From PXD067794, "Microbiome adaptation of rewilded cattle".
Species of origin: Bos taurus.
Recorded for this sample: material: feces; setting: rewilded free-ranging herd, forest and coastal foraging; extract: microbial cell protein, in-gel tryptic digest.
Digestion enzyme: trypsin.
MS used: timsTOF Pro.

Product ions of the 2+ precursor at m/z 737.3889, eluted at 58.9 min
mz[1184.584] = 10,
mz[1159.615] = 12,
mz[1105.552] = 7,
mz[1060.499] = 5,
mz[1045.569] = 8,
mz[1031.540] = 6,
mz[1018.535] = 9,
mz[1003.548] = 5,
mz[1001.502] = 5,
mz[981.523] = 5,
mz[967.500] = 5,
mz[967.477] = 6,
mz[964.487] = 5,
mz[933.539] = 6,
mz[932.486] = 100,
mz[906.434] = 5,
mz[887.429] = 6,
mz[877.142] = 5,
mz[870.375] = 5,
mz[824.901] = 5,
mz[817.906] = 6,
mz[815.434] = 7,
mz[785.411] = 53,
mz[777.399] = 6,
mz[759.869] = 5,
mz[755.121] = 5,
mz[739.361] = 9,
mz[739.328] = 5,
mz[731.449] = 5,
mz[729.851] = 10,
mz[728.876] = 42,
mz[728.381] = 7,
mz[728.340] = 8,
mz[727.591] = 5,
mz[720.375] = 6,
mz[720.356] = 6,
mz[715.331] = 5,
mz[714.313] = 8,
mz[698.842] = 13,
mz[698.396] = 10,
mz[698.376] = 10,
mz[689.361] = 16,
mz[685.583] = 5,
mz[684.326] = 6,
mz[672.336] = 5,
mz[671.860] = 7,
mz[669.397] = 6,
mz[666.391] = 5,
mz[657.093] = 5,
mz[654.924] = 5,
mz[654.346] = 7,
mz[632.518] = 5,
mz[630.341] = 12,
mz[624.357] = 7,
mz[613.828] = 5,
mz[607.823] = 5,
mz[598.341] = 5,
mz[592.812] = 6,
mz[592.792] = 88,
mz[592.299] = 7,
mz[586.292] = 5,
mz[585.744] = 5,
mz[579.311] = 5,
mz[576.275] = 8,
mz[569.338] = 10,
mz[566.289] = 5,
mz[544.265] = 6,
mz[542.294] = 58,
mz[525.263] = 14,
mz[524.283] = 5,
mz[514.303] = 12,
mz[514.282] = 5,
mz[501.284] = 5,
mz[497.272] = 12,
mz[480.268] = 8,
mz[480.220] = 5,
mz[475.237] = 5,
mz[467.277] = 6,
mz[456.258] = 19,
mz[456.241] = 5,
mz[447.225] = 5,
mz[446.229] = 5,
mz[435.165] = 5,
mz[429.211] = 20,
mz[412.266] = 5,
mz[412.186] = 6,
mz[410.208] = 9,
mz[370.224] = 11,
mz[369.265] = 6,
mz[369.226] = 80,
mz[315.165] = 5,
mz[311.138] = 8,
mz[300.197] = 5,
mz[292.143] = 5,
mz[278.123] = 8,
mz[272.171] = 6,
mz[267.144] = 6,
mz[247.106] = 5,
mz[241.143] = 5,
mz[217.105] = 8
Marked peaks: 932.486 (y8); 369.226 (y3); 542.294 (b5); 785.411 (y7); 728.876 (prec-NH3++); 429.211 (b4); 456.258 (y4); 689.361 (b6); 525.263 (b5-NH3); 1159.615 (y10); 514.303 (a5); 569.338 (y5); 1184.584 (b11-H2O); 698.376 (y6); 1018.535 (b9); 1045.569 (y9); 728.381 (prec-H2O++); 1105.552 (b10); 887.429 (b8-H2O); 272.171 (y2); 412.186 (b4-NH3); 1001.502 (b9-NH3); 315.165 (b3); 672.336 (b6-NH3); 514.282 (y9-H2O++); 524.283 (b5-H2O)
Peptide matches:
#1 TNVNIFSELSPPR, 99%
Molecular formula: C65H104N18O21
Theoretical neutral mass: 1472.7623 Da
Share of listed intensity explained: 50%
Backbone bonds with an ion: 9 of 12
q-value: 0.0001
From protein: G protein-coupled receptor class C group 5 member A (GPRC5A, F1N6N2)
Location: 160-172
Organism: Bos taurus
Measured neutral mass: 1472.763 Da